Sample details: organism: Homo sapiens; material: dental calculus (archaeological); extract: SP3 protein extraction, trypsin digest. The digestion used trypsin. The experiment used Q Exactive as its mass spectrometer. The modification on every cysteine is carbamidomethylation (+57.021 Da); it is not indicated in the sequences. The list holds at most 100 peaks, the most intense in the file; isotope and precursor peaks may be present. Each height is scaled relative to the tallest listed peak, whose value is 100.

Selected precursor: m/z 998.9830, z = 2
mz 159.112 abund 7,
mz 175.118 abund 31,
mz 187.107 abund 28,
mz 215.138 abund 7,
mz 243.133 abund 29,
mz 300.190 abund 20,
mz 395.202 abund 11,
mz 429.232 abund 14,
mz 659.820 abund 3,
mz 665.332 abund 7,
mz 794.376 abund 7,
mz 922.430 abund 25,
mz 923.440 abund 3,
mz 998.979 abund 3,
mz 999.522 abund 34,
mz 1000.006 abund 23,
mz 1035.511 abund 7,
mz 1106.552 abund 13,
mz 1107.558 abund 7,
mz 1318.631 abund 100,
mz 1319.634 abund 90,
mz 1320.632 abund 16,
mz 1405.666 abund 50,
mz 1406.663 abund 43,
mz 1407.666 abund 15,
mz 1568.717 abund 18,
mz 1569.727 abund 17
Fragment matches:
159.11 a2
175.12 y1
187.11 b2
215.14 int. LE-CO
243.13 int. LE
300.19 b3
395.20 y3
429.23 b4
659.82 y12++
665.33 y6
794.38 y7
922.43 y8
923.44 y8 iso1
998.98 prec++
1035.51 y9
1106.55 y10
1107.56 y10 iso1
1318.63 y12
1319.63 y12 iso1
1320.63 y12 iso2
1405.67 y13
1406.66 y13 iso1
1407.67 y13 iso2
1568.72 y14
1569.73 y14 iso1
Candidate: SVLEYSPDALQEAAQGYR
Certainty: confident, 99%
Other candidates: none found
Modified residues: none | Calculated mass: 1995.9538 Da | Intensity explained: 91% | Bond coverage: 12 of 17 | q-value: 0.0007 | Observed mass: 1995.951 Da